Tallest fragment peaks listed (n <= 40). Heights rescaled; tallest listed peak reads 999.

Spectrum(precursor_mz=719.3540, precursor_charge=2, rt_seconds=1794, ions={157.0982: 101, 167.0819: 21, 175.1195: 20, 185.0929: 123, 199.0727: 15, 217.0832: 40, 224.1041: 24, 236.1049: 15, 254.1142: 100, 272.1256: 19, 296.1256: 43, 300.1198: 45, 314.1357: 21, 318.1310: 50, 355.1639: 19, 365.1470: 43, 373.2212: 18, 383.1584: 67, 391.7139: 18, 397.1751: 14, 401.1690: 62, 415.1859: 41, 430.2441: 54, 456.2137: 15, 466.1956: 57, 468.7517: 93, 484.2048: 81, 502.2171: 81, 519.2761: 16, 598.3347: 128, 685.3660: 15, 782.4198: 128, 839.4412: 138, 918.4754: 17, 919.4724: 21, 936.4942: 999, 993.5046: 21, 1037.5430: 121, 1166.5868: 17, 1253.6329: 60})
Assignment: SPSETPGPSPAGPTR (99%)
Bonds covered: 11 of 14 | Order not shown by the fragments: S1-P2, P10-A11, P13-T14
Ions assigned:
* 175.1195 = y1
* 373.2212 = y3
* 430.2441 = y4
* 598.3347 = y6
* 685.3660 = y7
* 782.4198 = y8
* 391.7139 = y8++
* 839.4412 = y9
* 936.4942 = y10
* 468.7517 = y10++
* 1037.5430 = y11
* 519.2761 = y11++
* 1166.5868 = y12
* 185.0929 = b2
* 272.1256 = b3
* 401.1690 = b4
* 502.2171 = b5
* 918.4754 = y10-H2O
* 919.4724 = y10-NH3
* 167.0819 = b2-H2O
* 254.1142 = b3-H2O
* 383.1584 = b4-H2O
* 484.2048 = b5-H2O
* 157.0982 = a2
* 199.0727 = internal-SE-H2O
* 217.0832 = internal-SE
* 296.1256 = internal-PSE-H2O
* 300.1198 = internal-SET-H2O
* 314.1357 = internal-PSE
* 318.1310 = internal-SET
* 415.1859 = internal-PSET

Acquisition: The sample was obtained from Homo sapiens. Fragmentation type: HCD.